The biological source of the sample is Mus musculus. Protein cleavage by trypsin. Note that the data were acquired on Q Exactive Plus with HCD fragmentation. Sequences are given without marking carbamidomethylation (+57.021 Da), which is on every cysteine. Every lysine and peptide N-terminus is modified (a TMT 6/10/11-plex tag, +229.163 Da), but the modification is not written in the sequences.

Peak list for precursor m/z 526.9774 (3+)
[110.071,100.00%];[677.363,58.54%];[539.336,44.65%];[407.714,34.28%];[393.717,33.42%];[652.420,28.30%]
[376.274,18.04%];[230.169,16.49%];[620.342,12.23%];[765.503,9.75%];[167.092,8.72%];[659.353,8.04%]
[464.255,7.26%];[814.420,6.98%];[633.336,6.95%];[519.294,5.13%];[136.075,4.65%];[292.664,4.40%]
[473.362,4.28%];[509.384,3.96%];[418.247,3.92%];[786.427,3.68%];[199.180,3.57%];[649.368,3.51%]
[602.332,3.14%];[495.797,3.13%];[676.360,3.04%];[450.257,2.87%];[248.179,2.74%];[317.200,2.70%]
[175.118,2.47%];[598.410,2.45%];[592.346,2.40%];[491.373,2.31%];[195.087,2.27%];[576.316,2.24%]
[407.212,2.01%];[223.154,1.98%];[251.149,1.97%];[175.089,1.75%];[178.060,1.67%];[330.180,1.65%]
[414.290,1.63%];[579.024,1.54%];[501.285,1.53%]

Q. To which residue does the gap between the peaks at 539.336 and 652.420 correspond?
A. They sit 113.084 apart, and that matches leucine or isoleucine (L/I) (residue mass 113.084).

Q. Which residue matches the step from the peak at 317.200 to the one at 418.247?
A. The gap equals 101.047 and corresponds to threonine (T), which has a residue mass of 101.048.

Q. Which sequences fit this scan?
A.
#1 STTTGHLIYK | 99%

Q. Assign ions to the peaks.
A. 110.071 Imm-H, 677.363 b5, 539.336 y2, 407.714 b6++, 652.420 y3, 376.274 y1, 230.169 whole tag, 620.342 b4, 765.503 y4, 167.092 internal-GH-CO, 659.353 b5-H2O, 464.255 b7++, 814.420 b6, 519.294 b3, 136.075 Imm-Y, 418.247 b2, 786.427 a6, 649.368 a5, 602.332 b9++, 317.200 b1, 592.346 a4, 195.087 internal-GH, 223.154 internal-HL-CO, 251.149 internal-HL, 501.285 b3-H2O

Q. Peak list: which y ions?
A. y1, y2, y3 and y4.

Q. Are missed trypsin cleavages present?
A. Zero missed sites.

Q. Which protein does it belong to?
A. Elongation factor 1-alpha 1 (Eef1a1, P10126), residues 21 to 30; it is shared, with other genes numbering 1.